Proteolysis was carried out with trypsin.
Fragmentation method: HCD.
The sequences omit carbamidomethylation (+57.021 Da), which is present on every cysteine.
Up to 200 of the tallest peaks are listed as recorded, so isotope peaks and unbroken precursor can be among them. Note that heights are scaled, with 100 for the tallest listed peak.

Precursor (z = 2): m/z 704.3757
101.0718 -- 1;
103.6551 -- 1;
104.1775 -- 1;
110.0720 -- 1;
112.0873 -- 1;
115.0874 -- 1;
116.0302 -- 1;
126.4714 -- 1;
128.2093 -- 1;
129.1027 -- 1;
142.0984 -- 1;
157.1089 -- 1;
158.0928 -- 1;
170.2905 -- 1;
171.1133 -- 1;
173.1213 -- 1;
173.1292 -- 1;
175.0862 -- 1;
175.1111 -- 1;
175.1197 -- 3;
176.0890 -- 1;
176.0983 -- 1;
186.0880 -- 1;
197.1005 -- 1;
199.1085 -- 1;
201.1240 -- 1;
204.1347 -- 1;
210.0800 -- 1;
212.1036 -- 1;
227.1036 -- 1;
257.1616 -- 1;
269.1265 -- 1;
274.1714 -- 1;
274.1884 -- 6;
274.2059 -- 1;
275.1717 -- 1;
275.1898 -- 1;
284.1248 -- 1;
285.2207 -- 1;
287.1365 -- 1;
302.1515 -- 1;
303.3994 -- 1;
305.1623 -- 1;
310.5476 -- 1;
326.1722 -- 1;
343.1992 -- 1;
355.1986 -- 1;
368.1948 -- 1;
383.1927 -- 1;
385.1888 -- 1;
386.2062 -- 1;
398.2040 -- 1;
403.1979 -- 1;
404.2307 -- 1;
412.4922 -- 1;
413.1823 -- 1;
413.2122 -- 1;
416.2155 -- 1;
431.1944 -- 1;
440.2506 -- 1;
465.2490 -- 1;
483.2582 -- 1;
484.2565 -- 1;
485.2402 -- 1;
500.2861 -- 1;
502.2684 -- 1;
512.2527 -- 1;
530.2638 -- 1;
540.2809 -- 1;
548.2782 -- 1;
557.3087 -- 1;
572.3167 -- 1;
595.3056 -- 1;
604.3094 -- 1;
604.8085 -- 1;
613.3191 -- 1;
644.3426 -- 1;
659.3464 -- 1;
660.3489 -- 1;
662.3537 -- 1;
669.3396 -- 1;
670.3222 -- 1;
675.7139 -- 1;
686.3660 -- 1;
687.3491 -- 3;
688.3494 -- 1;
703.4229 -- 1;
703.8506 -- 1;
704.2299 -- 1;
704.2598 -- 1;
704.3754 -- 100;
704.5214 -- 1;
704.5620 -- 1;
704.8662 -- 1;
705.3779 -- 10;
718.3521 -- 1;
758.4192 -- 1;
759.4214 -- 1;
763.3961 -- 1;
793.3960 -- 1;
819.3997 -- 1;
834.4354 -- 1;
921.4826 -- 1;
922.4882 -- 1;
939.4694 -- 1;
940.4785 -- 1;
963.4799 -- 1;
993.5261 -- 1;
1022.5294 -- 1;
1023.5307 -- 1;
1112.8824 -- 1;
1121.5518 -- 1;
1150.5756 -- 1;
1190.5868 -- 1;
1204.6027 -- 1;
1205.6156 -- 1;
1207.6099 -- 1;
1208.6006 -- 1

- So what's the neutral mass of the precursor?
  First m/z − 1.00728, then × 2: 1406.737 Da.

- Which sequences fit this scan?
  SLGQTYVSRPDGK [very likely, 90%]

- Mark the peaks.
  101.0718 Imm-Q, 112.0873 Imm-R-17, 129.1027 y1-18, 173.1292 a2, 201.1240 b2, 204.1347 y2, 269.1265 int. GQT-18, 287.1365 int. GQT, 368.1948 b4-18, 386.2062 b4, 398.2040 y4-18, 416.2155 y4, 572.3167 y5, 595.3056 y11-18(2+), 604.3094 y11(2+), 604.8085 y11(2+) isotope, 659.3464 y6, 660.3489 y6 isotope, 758.4192 y7, 759.4214 y7 isotope, 921.4826 y8, 922.4882 y8 isotope, 1022.5294 y9, 1023.5307 y9 isotope, 1190.5868 y11-17, 1204.6027 b11, 1205.6156 b11 isotope, 1207.6099 y11

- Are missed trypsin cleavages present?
  No missed sites.

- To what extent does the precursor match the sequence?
  The mass error is +15.2 ppm, as the calculated m/z is 704.3650.

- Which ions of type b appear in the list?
  b2, b4 and b11.

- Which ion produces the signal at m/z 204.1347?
  m/z: 204.1347 | Ion: y2 | Description: the last 2 residues (GK), charge 1+